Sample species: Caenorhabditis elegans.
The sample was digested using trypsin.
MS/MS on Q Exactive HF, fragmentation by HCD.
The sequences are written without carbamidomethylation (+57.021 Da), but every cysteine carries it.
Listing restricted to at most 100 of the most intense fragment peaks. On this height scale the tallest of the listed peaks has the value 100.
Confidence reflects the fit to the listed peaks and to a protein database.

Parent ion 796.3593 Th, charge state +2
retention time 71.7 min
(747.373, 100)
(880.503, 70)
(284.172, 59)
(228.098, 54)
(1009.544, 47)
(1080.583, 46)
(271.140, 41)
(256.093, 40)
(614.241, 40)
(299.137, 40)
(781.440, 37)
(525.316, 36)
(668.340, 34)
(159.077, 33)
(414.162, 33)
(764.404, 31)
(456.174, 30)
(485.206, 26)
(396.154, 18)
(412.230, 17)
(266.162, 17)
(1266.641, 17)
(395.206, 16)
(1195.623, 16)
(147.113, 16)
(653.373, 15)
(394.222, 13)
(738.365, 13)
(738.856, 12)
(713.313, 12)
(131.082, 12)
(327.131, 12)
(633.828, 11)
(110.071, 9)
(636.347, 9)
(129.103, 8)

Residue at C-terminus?
K, that is, lysine.

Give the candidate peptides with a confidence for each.
SAS[+79.9663]ADAEVQQLQHK (99%)

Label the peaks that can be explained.
- y1, 147.113
- y2, 284.172
- y3, 412.230
- y4, 525.316
- y5, 653.373
- y6, 781.440
- y7, 880.503
- y8, 1009.544
- y9, 1080.583
- y10, 1195.623
- y11, 1266.641
- y11²⁺, 633.828
- b2, 159.077
- y1-H2O, 129.103
- y2-H2O, 266.162
- y3-H2O, 394.222
- y3-NH3, 395.206
- y5-NH3, 636.347
- y6-NH3, 764.404
- y12-H3PO4²⁺, 668.340
- b3-H3PO4, 228.098
- b4-H3PO4, 299.137
- b5-H3PO4, 414.162
- b6-H3PO4, 485.206
- b7-H3PO4, 614.241
- b8-H3PO4, 713.313
- a2, 131.082
- precursor-H3PO4²⁺, 747.373
- imm(H), 110.071

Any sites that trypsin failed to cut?
None.